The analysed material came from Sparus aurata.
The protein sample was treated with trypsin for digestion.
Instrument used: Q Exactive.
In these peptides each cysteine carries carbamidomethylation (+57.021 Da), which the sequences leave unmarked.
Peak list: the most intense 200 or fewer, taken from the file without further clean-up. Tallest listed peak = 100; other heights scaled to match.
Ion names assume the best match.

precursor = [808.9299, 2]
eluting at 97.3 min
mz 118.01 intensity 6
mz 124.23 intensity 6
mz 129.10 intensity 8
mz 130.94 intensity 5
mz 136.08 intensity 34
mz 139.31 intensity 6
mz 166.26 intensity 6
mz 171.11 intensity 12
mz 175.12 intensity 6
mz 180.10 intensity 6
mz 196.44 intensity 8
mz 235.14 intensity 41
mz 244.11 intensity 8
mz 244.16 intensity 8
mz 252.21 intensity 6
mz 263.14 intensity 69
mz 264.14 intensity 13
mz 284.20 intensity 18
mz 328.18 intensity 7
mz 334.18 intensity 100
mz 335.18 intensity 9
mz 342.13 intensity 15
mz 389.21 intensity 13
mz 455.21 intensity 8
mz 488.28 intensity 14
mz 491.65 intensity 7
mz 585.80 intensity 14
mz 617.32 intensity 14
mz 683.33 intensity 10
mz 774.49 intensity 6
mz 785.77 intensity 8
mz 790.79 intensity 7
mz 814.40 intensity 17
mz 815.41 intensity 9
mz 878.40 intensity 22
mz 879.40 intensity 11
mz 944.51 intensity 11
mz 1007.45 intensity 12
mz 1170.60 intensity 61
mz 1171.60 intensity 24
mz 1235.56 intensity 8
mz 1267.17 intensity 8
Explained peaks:
ion	m/z
b3	334.18
b2	263.14
y10	1170.60
a2	235.14
Y immonium	136.08
y10+i	1171.60
int. PED	342.13
y5	617.32
y4	488.28
y10^2	585.80
y3	389.21
b2+i	264.14
y8	944.51
int. PEDLVE	683.33
b3+i	335.18
int. LPED	455.21
y1-18	129.10
int. DLV	328.18
Possible sequences:
* VYALPEDLVEVNQK (prob. 0.99)
Calculated mass: 1615.8457 Da; Explained intensity: 68%; Protein: Plastin-3 (LOC115568982, A0A671WPF7); Residues: 582-595